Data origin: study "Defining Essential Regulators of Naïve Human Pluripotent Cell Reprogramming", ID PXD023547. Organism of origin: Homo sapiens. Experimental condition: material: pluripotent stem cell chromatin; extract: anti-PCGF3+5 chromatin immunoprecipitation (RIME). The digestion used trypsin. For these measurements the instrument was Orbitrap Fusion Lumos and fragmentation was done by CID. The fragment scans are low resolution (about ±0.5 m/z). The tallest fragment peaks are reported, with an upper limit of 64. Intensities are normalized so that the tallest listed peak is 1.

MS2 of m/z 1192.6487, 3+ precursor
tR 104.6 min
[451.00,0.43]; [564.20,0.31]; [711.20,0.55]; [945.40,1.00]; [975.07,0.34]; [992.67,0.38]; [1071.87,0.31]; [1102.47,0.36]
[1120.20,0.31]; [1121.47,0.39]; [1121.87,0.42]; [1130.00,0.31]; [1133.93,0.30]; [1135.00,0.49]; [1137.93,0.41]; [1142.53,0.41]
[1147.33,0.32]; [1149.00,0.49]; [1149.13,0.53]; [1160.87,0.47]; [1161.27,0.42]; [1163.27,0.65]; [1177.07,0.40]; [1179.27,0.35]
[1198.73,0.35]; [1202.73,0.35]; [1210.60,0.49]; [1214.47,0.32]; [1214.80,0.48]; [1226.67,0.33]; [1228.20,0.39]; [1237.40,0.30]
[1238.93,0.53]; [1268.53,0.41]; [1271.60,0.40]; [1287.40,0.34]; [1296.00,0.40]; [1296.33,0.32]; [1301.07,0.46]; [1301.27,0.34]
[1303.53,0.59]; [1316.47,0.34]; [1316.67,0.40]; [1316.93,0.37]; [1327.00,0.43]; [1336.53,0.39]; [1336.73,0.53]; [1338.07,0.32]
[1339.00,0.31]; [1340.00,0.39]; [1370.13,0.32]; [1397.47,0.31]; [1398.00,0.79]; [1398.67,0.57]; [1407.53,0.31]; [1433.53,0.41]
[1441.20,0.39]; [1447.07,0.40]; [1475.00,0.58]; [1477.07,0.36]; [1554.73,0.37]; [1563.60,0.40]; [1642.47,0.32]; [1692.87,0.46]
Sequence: [TMTpro]-LGGLTQAPGNPVLAVQINQDK[GG]NFAFLEFR
Confidence: 0.35
Ions assigned:
451.00,y3
564.20,y4
711.20,y5
945.40,b7
1133.93,y18^2
1238.93,y20^2
1316.67,y22^2
1398.00,b23^2
1433.53,b24^2
1563.60,b26^2
1642.47,y12
1692.87,b15